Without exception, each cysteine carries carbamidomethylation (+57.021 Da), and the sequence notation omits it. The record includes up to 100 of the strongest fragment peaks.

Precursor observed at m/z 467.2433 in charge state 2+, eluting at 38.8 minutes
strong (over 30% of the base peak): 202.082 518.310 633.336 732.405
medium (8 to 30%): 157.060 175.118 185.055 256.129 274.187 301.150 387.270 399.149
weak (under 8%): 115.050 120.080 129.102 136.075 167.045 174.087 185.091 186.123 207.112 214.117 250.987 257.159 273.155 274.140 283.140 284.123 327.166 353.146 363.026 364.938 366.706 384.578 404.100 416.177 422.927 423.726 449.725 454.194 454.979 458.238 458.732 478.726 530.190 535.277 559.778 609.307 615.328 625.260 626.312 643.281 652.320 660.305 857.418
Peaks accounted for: a2 174.087; y1 175.118; b2-NH3 185.055; internal NV-CO 186.123; b2 202.082; internal NV 214.117; y2-NH3 257.159; a3 273.155; y2 274.187; b3-H2O 283.140; b3-NH3 284.123; b3 301.150; y6^2 366.706; y3 387.270; b4-NH3 399.149; b4 416.177; y7^2 423.726; parent-H2O^2 458.238; parent-NH3^2 458.732; y4 518.310; b5-NH3 530.190; y5-H2O 615.328; y5 633.336; b6 660.305; y6 732.405
Ranked matches:
1. SNVDMLVR (prob. 99%)
PTMs: none; Elemental formula: C38H68N12O13S; Precursor mass error: -3.1 ppm; Backbone bonds with an ion: 7 of 7; Source protein: 4'-phosphopantetheine phosphatase (PANK4, Q9NVE7); Protein positions: 248-255; Organism: Homo sapiens

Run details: This one is from Homo sapiens. Fragmentation | HCD.